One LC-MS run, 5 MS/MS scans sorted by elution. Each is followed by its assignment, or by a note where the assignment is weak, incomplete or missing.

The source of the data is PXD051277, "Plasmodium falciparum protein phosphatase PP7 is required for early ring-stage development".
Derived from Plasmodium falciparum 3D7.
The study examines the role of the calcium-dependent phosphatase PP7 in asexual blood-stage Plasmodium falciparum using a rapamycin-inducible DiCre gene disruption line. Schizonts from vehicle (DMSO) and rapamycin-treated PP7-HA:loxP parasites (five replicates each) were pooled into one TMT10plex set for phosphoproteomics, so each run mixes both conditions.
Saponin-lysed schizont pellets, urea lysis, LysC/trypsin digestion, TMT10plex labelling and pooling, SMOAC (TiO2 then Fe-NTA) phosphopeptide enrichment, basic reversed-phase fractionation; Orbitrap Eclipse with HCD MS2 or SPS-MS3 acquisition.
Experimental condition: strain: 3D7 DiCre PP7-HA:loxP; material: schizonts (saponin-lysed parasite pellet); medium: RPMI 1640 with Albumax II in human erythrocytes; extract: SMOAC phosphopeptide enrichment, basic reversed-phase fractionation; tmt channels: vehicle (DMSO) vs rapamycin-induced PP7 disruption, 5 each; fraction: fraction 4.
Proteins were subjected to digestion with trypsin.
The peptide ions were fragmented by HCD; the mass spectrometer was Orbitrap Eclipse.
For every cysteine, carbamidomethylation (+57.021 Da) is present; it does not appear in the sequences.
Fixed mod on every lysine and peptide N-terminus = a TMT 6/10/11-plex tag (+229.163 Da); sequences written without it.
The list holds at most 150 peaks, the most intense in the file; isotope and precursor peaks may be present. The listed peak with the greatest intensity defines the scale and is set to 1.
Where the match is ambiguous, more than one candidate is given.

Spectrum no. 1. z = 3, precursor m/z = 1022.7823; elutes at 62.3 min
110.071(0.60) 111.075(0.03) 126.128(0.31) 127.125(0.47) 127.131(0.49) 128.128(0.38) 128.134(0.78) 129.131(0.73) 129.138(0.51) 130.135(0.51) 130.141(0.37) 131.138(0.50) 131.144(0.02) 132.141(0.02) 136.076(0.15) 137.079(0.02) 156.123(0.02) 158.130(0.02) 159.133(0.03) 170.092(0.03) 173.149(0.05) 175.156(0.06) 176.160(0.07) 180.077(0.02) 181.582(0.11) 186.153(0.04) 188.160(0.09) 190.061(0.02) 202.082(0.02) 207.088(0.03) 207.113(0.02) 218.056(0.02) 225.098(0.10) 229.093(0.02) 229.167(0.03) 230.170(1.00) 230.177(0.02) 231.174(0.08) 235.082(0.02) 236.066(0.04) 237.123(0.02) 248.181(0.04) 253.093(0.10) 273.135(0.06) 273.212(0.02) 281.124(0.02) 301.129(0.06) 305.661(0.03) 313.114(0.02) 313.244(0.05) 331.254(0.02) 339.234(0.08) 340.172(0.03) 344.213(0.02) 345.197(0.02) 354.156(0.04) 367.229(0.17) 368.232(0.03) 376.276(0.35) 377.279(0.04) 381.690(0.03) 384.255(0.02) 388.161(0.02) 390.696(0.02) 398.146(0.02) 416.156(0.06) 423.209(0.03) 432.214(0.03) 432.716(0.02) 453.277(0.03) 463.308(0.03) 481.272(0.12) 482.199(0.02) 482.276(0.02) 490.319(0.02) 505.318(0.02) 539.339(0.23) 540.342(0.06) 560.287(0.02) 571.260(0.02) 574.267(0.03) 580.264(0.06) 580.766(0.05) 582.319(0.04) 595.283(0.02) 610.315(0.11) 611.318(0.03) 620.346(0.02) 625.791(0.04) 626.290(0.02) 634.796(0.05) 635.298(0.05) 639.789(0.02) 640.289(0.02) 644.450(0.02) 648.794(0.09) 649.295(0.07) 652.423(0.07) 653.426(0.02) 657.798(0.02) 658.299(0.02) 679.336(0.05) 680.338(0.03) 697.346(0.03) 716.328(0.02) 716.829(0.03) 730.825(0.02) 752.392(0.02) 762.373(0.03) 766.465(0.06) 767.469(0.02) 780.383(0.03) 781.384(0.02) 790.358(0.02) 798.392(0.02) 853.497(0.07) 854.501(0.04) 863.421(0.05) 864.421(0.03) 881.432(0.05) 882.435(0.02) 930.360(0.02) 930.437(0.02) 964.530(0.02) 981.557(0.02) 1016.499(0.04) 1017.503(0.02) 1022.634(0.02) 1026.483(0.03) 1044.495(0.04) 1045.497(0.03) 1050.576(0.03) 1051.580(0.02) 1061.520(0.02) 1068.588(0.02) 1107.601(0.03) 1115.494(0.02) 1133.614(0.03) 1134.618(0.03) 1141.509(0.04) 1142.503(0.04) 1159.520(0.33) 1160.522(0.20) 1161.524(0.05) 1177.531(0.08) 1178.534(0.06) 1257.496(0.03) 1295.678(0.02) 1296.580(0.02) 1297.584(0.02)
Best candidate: HNESTT[Phospho]YDHYASTTS[Phospho]QSNLYK picked at isotope +1
Match probability: 0.35
Could also be: HNESTT[Phospho]YDHYAS[Phospho]TTSQSNLYK picked at isotope +1, probability 0.15; HNESTT[Phospho]YDHY[Phospho]ASTTSQSNLYK picked at isotope +1, probability 0.15; HNESTT[Phospho]YDHYAST[Phospho]TSQSNLYK picked at isotope +1, probability 0.10
Localization is not certain.
Ion assignments (first sequence):
- 230.170: intact tag
- 128.134: reporter
- 129.131: reporter
- 110.071: imm. H
- 130.135: reporter
- 129.138: reporter
- 131.138: reporter
- 127.131: reporter
- 127.125: reporter
- 128.128: reporter
- 130.141: reporter
- 376.276: y1
- 1159.520: b8-H3PO4
- 126.128: reporter
- 539.339: y2
- 1160.522: b8-H3PO4 13C
- 367.229: b1
- 136.076: imm. Y
- 481.272: b2
- 610.315: b3
- 225.098: int. DH-CO
- 253.093: int. DH
- 648.794: b9-H3PO4^2
- 231.174: intact tag 13C
- 339.234: a1
- 652.423: y3
- 853.497: y5
- 649.295: b9-H3PO4^2 13C
- 766.465: y4
- 540.342: y2 13C
- 301.129: int. HY
- 273.135: int. HY-CO
- 416.156: int. YDH
- 580.264: b8-H3PO4^2
- 679.336: b4-H2O
- 881.432: b6-H3PO4
- 1161.524: b8-H3PO4 13C2
- 580.766: b8-H3PO4^2 13C
- 582.319: a3
- 1044.495: b7-H3PO4
- 377.279: y1 13C
- 854.501: y5 13C
- 368.232: b1 13C
- 780.383: b5-H2O
- 1257.496: b8
- 111.075: imm. H 13C
- 305.661: b3^2
- 697.346: b4
- 340.172: b4-H2O^2
- 453.277: a2
- 611.318: b3 13C
- 1050.576: y7-H3PO4
- 680.338: b4-H2O 13C
- 1045.497: b7-H3PO4 13C
- 767.469: y4 13C
- 882.435: b6-H3PO4 13C
- 964.530: y6-NH3
- 137.079: imm. Y 13C
- 653.426: y3 13C
- 798.392: b5
- 132.141: reporter 13C
- 131.144: reporter
- 981.557: y6
- 202.082: int. SN
- 781.384: b5-H2O 13C
- 1296.580: b9-H3PO4
- 1297.584: b9-H3PO4 13C
- 482.276: b2 13C
- 390.696: b5-H2O^2
- 1051.580: y7-H3PO4 13C

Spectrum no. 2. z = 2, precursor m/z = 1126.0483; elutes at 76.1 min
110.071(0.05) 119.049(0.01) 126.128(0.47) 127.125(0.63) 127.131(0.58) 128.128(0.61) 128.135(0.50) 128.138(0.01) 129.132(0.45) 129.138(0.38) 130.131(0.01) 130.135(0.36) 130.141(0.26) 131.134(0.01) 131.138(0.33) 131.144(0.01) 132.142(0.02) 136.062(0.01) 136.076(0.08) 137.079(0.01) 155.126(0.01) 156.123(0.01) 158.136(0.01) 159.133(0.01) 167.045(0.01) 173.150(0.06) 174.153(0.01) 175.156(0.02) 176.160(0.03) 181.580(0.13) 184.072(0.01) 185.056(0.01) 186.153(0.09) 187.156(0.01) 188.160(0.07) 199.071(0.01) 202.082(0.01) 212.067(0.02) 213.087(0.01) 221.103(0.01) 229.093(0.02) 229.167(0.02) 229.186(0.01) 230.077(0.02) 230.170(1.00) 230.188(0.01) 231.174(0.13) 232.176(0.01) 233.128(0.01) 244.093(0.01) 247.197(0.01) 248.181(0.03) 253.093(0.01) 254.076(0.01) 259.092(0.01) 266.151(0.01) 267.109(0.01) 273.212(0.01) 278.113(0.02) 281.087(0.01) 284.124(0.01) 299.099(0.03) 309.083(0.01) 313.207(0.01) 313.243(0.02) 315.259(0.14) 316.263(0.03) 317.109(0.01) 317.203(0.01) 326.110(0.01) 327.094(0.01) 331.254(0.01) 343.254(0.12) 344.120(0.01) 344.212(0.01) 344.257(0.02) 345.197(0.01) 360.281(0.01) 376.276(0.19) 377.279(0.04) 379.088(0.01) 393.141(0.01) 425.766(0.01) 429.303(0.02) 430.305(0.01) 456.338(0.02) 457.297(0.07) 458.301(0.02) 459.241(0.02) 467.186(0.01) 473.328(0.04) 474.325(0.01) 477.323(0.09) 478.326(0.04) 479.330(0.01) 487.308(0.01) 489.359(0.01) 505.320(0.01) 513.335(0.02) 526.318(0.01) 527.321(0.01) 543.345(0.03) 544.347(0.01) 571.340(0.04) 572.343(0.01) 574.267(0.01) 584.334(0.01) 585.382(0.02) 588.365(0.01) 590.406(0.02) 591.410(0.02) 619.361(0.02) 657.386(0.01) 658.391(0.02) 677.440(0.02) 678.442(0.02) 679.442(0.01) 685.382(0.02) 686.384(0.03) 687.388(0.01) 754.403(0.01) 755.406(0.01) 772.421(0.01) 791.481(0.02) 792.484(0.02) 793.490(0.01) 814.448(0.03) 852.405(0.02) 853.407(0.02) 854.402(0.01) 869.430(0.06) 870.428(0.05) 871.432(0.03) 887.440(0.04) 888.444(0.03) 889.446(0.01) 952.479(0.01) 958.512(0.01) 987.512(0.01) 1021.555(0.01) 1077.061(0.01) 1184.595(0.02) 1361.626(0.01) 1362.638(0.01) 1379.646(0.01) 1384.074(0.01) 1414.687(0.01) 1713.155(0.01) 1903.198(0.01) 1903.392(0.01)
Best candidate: INNNSDVY[Phospho]NDNSITK picked at isotope +2
Match probability: 0.95
Could also be: INNNS[Phospho]DVYNDNSITK picked at isotope +2, probability 0.05
Localization is not certain.
Modified residues: phosphorylation on Y8; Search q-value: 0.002; Protein: Transcriptional coactivator ADA2 (PF3D7_1014600, Q8IJP9)
Ion assignments (first sequence):
- 230.170: intact tag
- 127.125: reporter
- 128.128: reporter
- 127.131: reporter
- 128.135: reporter
- 126.128: reporter
- 129.132: reporter
- 129.138: reporter
- 130.135: reporter
- 131.138: reporter
- 130.141: reporter
- 376.276: y1
- 315.259: a1
- 231.174: intact tag 13C
- 343.254: b1
- 477.323: y2
- 136.076: imm. Y
- 457.297: b2
- 869.430: b6-H2O
- 870.428: b6-H2O 13C
- 887.440: b6
- 377.279: y1 13C
- 478.326: y2 13C
- 571.340: b3
- 316.263: a1 13C
- 888.444: b6 13C
- 543.345: a3
- 299.099: int. NSD-H2O
- 686.384: b4 13C
- 871.432: b6-H2O 13C2
- 792.484: y5 13C
- 791.481: y5
- 458.301: b2 13C
- 685.382: b4
- 344.257: b1 13C
- 677.440: y4
- 590.406: y3
- 678.442: y4 13C
- 591.410: y3 13C
- 132.142: reporter 13C
- 658.391: a4 13C
- 429.303: a2
- 344.120: int. NDN
- 754.403: b5-H2O
- 657.386: a4
- 889.446: b6 13C2
- 131.134: reporter
- 572.343: b3 13C
- 755.406: b5-H2O 13C
- 128.138: reporter
- 544.347: a3 13C
- 131.144: reporter
- 479.330: y2 13C2
- 772.421: b5
- 137.079: imm. Y 13C
- 687.388: b4 13C2
- 232.176: intact tag 13C2
- 317.109: int. NSD
- 130.131: reporter
- 793.490: y5 13C2
- 679.442: y4 13C2
- 1362.638: y9
- 430.305: a2 13C

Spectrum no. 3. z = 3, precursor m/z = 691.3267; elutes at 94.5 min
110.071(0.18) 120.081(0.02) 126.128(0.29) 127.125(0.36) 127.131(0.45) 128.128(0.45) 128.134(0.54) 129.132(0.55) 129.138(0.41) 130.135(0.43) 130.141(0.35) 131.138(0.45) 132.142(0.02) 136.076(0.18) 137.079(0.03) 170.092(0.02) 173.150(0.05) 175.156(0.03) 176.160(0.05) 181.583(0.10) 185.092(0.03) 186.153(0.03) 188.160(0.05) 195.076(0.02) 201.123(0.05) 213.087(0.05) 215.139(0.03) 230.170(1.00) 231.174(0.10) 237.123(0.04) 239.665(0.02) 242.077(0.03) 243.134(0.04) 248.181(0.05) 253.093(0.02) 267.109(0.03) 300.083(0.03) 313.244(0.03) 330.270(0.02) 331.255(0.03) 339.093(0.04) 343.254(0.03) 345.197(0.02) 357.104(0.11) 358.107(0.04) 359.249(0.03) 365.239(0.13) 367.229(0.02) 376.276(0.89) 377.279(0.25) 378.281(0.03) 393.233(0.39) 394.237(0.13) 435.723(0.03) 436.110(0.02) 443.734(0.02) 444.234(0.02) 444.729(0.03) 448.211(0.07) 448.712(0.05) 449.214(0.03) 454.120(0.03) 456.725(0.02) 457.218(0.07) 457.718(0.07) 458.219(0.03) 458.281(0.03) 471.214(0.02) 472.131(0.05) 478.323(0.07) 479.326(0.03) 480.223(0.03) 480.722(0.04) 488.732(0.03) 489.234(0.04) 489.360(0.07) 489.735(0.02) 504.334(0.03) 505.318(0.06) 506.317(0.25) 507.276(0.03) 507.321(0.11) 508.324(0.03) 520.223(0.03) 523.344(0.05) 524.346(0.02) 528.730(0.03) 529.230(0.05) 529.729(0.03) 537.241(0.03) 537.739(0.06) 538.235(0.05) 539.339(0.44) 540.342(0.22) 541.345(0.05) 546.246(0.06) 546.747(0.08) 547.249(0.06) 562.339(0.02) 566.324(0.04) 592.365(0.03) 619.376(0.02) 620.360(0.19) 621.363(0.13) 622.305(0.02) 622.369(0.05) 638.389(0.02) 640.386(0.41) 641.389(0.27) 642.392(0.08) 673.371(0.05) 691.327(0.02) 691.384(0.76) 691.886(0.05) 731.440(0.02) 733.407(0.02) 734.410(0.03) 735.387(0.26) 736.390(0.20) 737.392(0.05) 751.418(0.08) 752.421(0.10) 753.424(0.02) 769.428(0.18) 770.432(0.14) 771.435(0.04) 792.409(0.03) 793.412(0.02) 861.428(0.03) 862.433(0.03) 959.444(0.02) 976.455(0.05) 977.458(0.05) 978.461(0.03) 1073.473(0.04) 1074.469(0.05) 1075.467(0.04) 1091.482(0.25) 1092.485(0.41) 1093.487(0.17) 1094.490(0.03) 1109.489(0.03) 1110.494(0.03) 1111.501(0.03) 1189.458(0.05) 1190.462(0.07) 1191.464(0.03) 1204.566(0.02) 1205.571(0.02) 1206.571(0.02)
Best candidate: YINDGS[Phospho]DDLETYK picked at isotope +1
Match probability: 0.99
Modified residues: phosphorylation on S6; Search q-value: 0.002; Protein: Uncharacterized protein (PF3D7_0822900, Q8IB63)
Ion assignments:
- 230.170: intact tag
- 376.276: y1
- 129.132: reporter
- 128.134: reporter
- 131.138: reporter
- 128.128: reporter
- 127.131: reporter
- 539.339: y2
- 130.135: reporter
- 1092.485: b8-H3PO4 13C
- 129.138: reporter
- 640.386: y3
- 393.233: b1
- 127.125: reporter
- 130.141: reporter
- 126.128: reporter
- 641.389: y3 13C
- 735.387: b4
- 377.279: y1 13C
- 1091.482: b8-H3PO4
- 506.317: b2
- 540.342: y2 13C
- 736.390: b4 13C
- 620.360: b3
- 769.428: y4
- 136.076: imm. Y
- 1093.487: b8-H3PO4 13C2
- 770.432: y4 13C
- 621.363: b3 13C
- 365.239: a1
- 394.237: b1 13C
- 507.321: b2 13C
- 752.421: y4-H2O 13C
- 231.174: intact tag 13C
- 751.418: y4-H2O
- 642.392: y3 13C2
- 478.323: a2
- 1190.462: b8 13C
- 541.345: y2 13C2
- 977.458: b7-H3PO4 13C
- 737.392: b4 13C2
- 976.455: b7-H3PO4
- 622.369: b3 13C2
- 1189.458: b8
- 243.134: int. LE
- 771.435: y4 13C2
- 1191.464: b8 13C2
- 592.365: a3
- 1094.490: b8-H3PO4 13C3
- 862.433: b6-H3PO4 13C
- 378.281: y1 13C2
- 978.461: b7-H3PO4 13C2
- 861.428: b6-H3PO4
- 137.079: imm. Y 13C
- 215.139: int. LE-CO
- 792.409: b5
- 508.324: b2 13C2
- 479.326: a2 13C
- 359.249: y1-NH3
- 1206.571: b9-H3PO4 13C2
- 132.142: reporter 13C
- 1204.566: b9-H3PO4
- 793.412: b5 13C
- 753.424: y4-H2O 13C2
- 1205.571: b9-H3PO4 13C

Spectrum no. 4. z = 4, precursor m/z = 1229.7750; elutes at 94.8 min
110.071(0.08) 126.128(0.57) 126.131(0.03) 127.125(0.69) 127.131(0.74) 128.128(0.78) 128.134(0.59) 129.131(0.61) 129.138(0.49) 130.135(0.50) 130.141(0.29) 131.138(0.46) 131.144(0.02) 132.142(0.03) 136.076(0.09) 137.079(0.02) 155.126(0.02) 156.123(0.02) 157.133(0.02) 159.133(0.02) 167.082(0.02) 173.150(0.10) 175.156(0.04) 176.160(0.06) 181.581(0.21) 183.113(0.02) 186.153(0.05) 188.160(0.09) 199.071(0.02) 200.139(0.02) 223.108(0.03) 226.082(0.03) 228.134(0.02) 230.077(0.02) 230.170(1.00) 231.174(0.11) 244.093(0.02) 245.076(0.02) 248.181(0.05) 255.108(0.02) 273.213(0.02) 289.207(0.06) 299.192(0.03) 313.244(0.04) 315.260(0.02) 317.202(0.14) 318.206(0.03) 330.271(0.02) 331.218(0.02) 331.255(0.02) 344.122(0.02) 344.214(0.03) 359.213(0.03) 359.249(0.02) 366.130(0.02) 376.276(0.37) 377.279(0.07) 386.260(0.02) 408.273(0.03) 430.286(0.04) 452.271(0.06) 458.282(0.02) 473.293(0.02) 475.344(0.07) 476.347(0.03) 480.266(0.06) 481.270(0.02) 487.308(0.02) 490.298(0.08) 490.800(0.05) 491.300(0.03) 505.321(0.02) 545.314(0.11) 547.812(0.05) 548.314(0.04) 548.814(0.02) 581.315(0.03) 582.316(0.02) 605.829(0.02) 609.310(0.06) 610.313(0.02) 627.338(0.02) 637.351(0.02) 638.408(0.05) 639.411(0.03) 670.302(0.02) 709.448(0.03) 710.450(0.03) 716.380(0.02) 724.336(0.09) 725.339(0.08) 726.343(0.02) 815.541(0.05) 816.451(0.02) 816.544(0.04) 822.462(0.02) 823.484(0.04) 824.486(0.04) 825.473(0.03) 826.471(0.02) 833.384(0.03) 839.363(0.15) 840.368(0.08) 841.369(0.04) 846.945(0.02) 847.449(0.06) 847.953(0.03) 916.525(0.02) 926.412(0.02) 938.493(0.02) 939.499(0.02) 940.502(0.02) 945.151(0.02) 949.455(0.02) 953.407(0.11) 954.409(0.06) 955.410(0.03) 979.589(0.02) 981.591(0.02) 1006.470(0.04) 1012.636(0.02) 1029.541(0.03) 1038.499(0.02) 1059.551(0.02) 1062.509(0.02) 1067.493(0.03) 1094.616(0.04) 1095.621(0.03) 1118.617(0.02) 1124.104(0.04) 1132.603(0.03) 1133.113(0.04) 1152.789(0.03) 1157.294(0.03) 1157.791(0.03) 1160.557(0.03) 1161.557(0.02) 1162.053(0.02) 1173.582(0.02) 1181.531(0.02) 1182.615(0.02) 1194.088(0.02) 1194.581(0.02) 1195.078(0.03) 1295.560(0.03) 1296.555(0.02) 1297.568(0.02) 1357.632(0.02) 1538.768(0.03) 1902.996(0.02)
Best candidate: SYEDDNINDNEKDS[Phospho]SS[Phospho]PSYS[Phospho]YDINQQDDRNAYVK
Match probability: 0.10
Could also be: SYEDDNINDNEKDS[Phospho]SS[Phospho]PS[Phospho]YSYDINQQDDRNAYVK, probability 0.10; SYEDDNINDNEKDSS[Phospho]S[Phospho]PSYS[Phospho]YDINQQDDRNAYVK, probability 0.10; SYEDDNINDNEKDSS[Phospho]S[Phospho]PS[Phospho]YSYDINQQDDRNAYVK, probability 0.05
Localization is not certain.
Ion assignments (first sequence):
- 230.170: intact tag
- 128.128: reporter
- 127.131: reporter
- 127.125: reporter
- 129.131: reporter
- 128.134: reporter
- 126.128: reporter
- 130.135: reporter
- 129.138: reporter
- 131.138: reporter
- 376.276: y1
- 130.141: reporter
- 839.363: b5
- 317.202: b1
- 231.174: intact tag 13C
- 953.407: b6
- 724.336: b4
- 136.076: imm. Y
- 490.298: y6^2
- 840.368: b5 13C
- 725.339: b4 13C
- 377.279: y1 13C
- 475.344: y2
- 289.207: a1
- 480.266: b2
- 954.409: b6 13C
- 452.271: a2
- 609.310: b3
- 490.800: y6^2 13C
- 547.812: y7^2
- 638.408: y3
- 841.369: b5 13C2
- 548.314: y7^2 13C
- 823.484: y5
- 1094.616: y7
- 476.347: y2 13C
- 581.315: a3
- 709.448: y4
- 491.300: y6^2 13C2
- 955.410: b6 13C2
- 132.142: reporter 13C
- 318.206: b1 13C
- 1095.621: y7 13C
- 1195.078: y18-H3PO4^2 13C2
- 1295.560: b9
- 639.411: y3 13C
- 126.131: reporter
- 710.450: y4 13C
- 610.313: b3 13C
- 1296.555: b9 13C
- 344.122: int. NDN
- 481.270: b2 13C
- 846.945: y12^2
- 726.343: b4 13C2
- 548.814: y7^2 13C2
- 979.589: y6
- 716.380: int. DNEK
- 1194.088: y18-H3PO4^2
- 359.249: y1-NH3
- 1194.581: y18-H3PO4^2 13C
- 582.316: a3 13C
- 131.144: reporter
- 137.079: imm. Y 13C
- 1297.568: b9 13C2

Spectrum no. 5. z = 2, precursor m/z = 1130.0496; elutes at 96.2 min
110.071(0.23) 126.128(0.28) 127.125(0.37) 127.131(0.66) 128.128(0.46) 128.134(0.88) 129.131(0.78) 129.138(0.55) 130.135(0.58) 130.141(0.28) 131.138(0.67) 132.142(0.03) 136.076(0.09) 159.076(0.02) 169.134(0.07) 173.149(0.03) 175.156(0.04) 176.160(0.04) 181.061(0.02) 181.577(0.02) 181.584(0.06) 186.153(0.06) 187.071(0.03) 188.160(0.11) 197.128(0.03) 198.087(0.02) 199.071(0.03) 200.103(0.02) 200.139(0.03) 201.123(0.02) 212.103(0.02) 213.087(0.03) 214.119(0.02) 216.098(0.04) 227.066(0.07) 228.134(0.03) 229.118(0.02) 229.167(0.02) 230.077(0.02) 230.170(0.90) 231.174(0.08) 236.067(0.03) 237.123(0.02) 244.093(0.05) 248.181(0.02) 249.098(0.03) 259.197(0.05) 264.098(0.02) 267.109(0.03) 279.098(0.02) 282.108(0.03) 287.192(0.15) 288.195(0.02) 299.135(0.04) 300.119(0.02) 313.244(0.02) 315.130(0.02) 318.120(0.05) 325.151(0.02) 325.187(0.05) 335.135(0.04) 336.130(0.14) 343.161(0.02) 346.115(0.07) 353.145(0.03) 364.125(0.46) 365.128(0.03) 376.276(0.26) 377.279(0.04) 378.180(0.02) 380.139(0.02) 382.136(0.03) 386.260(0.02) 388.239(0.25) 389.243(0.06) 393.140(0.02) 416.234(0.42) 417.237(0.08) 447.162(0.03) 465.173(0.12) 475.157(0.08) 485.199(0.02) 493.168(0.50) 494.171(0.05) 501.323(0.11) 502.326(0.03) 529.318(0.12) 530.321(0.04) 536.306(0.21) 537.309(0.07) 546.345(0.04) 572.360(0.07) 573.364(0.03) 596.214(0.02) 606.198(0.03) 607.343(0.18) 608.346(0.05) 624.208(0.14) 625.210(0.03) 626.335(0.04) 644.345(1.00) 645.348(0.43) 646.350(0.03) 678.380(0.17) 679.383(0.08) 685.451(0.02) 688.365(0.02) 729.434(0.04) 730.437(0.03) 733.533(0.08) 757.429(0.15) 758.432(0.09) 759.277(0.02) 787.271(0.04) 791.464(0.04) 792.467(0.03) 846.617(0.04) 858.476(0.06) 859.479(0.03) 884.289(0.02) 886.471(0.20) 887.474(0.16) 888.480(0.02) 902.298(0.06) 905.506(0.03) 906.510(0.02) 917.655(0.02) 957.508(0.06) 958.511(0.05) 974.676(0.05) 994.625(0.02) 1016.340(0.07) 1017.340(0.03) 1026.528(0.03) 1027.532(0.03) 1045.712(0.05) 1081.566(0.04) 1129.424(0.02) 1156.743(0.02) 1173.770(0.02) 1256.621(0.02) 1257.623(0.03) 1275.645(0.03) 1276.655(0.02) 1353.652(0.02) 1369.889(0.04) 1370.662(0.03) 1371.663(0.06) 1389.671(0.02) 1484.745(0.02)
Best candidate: GELDIEAS[Phospho]TENIAACK
Match probability: 0.70
Could also be: GELDIEAST[Phospho]ENIAACK, probability 0.30
Localization is not certain.
Protein: Glideosome associated protein with multiple membrane spans 1 (PF3D7_1323700, Q8IE80)
Ion assignments (first sequence):
- 644.345: b4
- 230.170: intact tag
- 128.134: reporter
- 129.131: reporter
- 131.138: reporter
- 127.131: reporter
- 130.135: reporter
- 129.138: reporter
- 128.128: reporter
- 645.348: b4 13C
- 416.234: b2
- 127.125: reporter
- 130.141: reporter
- 126.128: reporter
- 376.276: y1
- 388.239: a2
- 536.306: y2
- 886.471: b6
- 607.343: y3
- 678.380: y4
- 887.474: b6 13C
- 287.192: b1
- 757.429: b5
- 529.318: b3
- 501.323: a3
- 758.432: b5 13C
- 417.237: b2 13C
- 679.383: y4 13C
- 231.174: intact tag 13C
- 537.309: y2 13C
- 957.508: b7
- 389.243: a2 13C
- 858.476: a6
- 608.346: y3 13C
- 244.093: int. EN
- 259.197: a1
- 958.511: b7 13C
- 216.098: int. EN-CO
- 791.464: y5
- 377.279: y1 13C
- 729.434: a5
- 530.321: b3 13C
- 626.335: b4-H2O
- 859.479: a6 13C
- 1370.662: b11-H3PO4
- 502.326: a3 13C
- 200.139: int. NI-CO
- 730.437: a5 13C
- 1026.528: b8-H3PO4
- 905.506: y6
- 228.134: int. NI
- 1027.532: b8-H3PO4 13C
- 792.467: y5 13C
- 1257.623: b10-H3PO4 13C
- 646.350: b4 13C2
- 132.142: reporter 13C
- 1275.645: y10-H3PO4
- 906.510: y6 13C
- 201.123: int. LD-CO
- 229.118: int. LD
- 1276.655: y10-H3PO4 13C
- 288.195: b1 13C
- 1256.621: b10-H3PO4
- 888.480: b6 13C2